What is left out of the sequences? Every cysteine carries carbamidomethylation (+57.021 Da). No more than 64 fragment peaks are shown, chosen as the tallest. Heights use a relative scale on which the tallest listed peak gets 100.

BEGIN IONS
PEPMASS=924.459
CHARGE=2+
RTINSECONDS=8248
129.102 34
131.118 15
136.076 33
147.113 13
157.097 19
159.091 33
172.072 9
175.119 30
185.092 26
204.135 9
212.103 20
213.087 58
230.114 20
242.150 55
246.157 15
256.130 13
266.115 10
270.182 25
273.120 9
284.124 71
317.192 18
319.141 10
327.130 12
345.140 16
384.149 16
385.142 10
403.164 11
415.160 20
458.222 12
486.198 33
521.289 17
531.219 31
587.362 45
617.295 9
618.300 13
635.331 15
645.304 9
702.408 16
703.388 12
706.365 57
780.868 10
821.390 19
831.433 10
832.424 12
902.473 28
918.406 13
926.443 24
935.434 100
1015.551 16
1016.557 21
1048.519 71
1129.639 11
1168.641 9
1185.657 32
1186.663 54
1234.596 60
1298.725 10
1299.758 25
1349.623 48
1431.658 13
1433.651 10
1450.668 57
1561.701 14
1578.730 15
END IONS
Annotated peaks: 129.102 = a2 | 157.097 = b2 | 159.091 = W immonium | 172.072 = int NG | 175.119 = y1 | 212.103 = int QT-H2O | 230.114 = int QT | 242.150 = int IQ | 246.157 = y2 | 270.182 = b3 | 317.192 = y3 | 319.141 = int NGF | 327.130 = int QTD-H2O | 345.140 = int QTD | 403.164 = int TDW | 415.160 = int NDAN | 458.222 = int IQTD | 521.289 = y5 | 531.219 = int QTDW | 618.300 = y6-NH3 | 635.331 = y6 | 706.365 = y7 | 780.868 = y14-H2O++ | 821.390 = y8 | 918.406 = y9-NH3 | 935.434 = y9 | 1048.519 = y10 | 1234.596 = y11 | 1349.623 = y12 | 1433.651 = y13-NH3 | 1450.668 = y13 | 1561.701 = y14-NH3 | 1578.730 = y14
First choice: GVIQTDWINDANGFAAR (confident, 99%)
Calculated mass: 1846.8962 Da | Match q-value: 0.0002 | Protein: Mannosyl-oligosaccharide glucosidase (mogs-1, Q19426)

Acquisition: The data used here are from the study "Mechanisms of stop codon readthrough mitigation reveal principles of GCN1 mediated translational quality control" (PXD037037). Species listed for the study: Caenorhabditis elegans and Homo sapiens. Cleaved with trypsin. Fragmentation by HCD; spectra measured on Q Exactive HF.